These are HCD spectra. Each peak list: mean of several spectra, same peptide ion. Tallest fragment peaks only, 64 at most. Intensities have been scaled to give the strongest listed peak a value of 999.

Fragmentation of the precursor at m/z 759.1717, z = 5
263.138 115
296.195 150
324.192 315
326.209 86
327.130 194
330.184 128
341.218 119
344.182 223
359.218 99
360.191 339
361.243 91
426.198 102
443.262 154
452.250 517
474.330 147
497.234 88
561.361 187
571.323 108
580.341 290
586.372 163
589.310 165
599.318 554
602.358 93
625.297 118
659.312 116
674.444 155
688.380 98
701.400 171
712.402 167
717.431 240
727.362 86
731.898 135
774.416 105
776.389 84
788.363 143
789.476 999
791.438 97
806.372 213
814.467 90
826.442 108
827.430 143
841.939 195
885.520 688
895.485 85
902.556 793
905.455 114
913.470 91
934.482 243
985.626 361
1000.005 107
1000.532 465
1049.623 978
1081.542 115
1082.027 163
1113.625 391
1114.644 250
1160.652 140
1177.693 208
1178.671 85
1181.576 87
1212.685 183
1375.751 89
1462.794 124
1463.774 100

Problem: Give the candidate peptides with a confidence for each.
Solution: VMVVDDFVTPDNVAQYMNAGYSYVIDAIDSVRPK
Estimated probability: 0.99

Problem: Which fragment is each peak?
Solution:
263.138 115 ?
296.195 150 ?
324.192 315 ?
326.209 86 ?
327.130 194 internal PDN
330.184 128 b_3
341.218 119 ?
344.182 223 ?
359.218 99 ?
360.191 339 ?
361.243 91 ?
426.198 102 internal PDNV
443.262 154 y_8 2+
452.250 517 ?
474.330 147 ?
497.234 88 internal PDNVA
561.361 187 ?
571.323 108 ?
580.341 290 ?
586.372 163 y_5
589.310 165 ?
599.318 554 ?
602.358 93 ?
625.297 118 internal PDNVAQ
659.312 116 b_6
674.444 155 ?
688.380 98 y_12 2+
701.400 171 y_6
712.402 167 ?
717.431 240 ?
727.362 86 ?
731.898 135 y_13 2+
774.416 105 ?
776.389 84 ?
788.363 143 b_7-H2O
789.476 999 ?
791.438 97 ?
806.372 213 b_7
814.467 90 y_7
826.442 108 ?
827.430 143 ?
841.939 195 y_15 2+
885.520 688 y_8
895.485 85 ?
902.556 793 ?
905.455 114 b_8
913.470 91 ?
934.482 243 y_17 2+
985.626 361 ?
1000.005 107 y_18 2+
1000.532 465 y_9
1049.623 978 ?
1081.542 115 y_19 2+
1082.027 163 y_19 2+ isotope
1113.625 391 y_10
1114.644 250 y_10 isotope
1160.652 140 ?
1177.693 208 ?
1178.671 85 ?
1181.576 87 ?
1212.685 183 y_11
1375.751 89 y_12
1462.794 124 y_13
1463.774 100 y_13 isotope